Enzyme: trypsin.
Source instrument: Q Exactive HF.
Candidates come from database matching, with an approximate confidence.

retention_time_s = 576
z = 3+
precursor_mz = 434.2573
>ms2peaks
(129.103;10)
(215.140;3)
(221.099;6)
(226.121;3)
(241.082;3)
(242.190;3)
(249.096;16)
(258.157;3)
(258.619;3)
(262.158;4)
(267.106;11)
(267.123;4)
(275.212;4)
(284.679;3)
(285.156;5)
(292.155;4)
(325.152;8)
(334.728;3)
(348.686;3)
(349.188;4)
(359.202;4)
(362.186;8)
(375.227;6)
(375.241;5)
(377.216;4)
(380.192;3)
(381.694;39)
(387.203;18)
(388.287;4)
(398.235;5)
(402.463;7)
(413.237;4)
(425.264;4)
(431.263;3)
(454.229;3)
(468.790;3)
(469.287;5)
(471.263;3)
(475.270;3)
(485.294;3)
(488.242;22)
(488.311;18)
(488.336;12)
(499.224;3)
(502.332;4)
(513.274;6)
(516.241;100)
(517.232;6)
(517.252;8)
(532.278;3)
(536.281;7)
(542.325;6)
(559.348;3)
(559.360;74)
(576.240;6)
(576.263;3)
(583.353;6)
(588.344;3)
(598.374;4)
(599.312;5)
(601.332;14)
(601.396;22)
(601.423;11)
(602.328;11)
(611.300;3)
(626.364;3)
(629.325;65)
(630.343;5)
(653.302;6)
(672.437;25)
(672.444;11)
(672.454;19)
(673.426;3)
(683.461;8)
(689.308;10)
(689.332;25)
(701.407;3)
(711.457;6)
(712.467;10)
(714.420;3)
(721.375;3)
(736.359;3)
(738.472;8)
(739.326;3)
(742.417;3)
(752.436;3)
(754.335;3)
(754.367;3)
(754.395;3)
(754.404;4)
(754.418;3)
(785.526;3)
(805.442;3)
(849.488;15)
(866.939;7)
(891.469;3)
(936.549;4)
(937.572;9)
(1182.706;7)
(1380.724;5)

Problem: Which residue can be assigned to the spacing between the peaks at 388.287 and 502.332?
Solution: With a residue mass of 114.043, asparagine (N) matches the gap of 114.045.

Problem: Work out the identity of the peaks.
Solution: 275.212: y2 +KK, 388.287: y3 +L, 502.332: y4 +N, 559.360: y5 +G, 672.444: y6 +L, 785.526: y7 +I, 258.157: b2 +RT, 387.203: b3 +E, 516.241: b4 +E, 629.325: b5 +I, 742.417: b6 +L, 129.103: y1-H2O, 542.325: y5-NH3, 499.224: b4-NH3, 359.202: a3, 601.332: a5, 714.420: a6, 285.156: internal-LGN, 413.237: internal-EILG

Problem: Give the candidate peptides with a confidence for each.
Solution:
* RTEEILGNLKK, 99%

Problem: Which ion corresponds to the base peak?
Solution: You are looking at b4 at m/z 516.241, which corresponds to the first 4 residues (RTEE), charge 1+.

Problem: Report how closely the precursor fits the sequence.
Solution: Calc. m/z 434.2576, error -0.8 ppm.

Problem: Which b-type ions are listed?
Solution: b2, b3, b4, b5 and b6.